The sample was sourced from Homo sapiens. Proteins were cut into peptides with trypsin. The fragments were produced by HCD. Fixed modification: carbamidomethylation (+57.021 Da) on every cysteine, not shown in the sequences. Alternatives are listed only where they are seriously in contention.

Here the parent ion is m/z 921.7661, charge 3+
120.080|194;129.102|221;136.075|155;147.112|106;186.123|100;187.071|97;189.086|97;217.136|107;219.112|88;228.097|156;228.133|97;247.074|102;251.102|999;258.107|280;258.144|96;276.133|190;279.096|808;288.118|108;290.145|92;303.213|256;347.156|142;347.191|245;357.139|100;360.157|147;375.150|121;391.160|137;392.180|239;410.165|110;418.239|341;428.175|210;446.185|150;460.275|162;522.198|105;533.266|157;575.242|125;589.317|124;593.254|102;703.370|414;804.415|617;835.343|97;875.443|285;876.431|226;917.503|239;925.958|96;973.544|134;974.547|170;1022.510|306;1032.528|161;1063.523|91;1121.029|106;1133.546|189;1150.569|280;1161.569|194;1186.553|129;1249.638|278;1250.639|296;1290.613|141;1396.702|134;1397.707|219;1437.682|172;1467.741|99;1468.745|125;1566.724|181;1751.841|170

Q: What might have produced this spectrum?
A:
1. N(+0.98)YIMDFQVGKEFEEDLTGIDDRK, high, 99%

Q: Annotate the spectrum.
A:
- 120.08: imm F
- 129.10: y1-H2O
- 136.08: imm Y
- 147.11: y1
- 186.12: internal-GK
- 228.13: internal-QV
- 247.07: internal-MD
- 251.10: a2
- 258.14: internal-KE
- 276.13: internal-FQ
- 279.10: b2
- 303.21: y2
- 360.16: internal-IMD
- 375.15: b3-NH3
- 391.16: internal-DFQ
- 392.18: b3
- 418.24: y3
- 522.20: internal-MDFQ
- 533.27: y4
- 703.37: y6
- 804.42: y7
- 876.43: y15++
- 917.50: y8
- 925.96: y16++
- 1032.53: y9
- 1063.52: y18++
- 1121.03: y19++
- 1161.57: y10
- 1186.55: y20++
- 1290.61: y11
- 1437.68: y12
- 1566.72: y13
- 1751.84: y15

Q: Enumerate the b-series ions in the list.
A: b2 and b3.

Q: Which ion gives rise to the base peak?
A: mz=251.102; ion=a2; description=the first 2 residues (NY), charge 1+, minus CO